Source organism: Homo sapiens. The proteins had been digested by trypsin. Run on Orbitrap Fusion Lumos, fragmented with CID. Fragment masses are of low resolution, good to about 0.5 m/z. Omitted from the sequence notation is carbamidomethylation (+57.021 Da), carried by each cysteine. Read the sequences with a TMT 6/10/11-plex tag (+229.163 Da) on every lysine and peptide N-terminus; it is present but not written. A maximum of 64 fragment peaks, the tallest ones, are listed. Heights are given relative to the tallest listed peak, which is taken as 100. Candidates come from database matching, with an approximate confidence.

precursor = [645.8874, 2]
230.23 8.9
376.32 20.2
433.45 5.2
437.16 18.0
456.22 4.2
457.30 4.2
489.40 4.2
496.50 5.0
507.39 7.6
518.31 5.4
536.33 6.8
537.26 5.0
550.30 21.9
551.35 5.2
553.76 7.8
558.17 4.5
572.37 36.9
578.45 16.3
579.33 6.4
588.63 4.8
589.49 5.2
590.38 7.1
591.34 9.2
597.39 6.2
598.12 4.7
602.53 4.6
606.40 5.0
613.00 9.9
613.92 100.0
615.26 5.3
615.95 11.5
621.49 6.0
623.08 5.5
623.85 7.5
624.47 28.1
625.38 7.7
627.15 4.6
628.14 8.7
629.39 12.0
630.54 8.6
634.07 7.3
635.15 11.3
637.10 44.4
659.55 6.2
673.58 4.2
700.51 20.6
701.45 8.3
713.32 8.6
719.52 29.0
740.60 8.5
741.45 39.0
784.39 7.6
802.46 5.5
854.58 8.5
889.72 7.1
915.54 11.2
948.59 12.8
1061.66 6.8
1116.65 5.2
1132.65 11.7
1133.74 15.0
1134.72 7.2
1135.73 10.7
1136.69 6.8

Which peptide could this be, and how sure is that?
- LNDETIK | confident

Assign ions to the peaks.
  376.32 y1
  457.30 b2
  489.40 y2
  572.37 b3
  590.38 y3
  637.10 parent-H2O++
  719.52 y4
  784.39 b5-H2O
  802.46 b5
  915.54 b6
  948.59 y6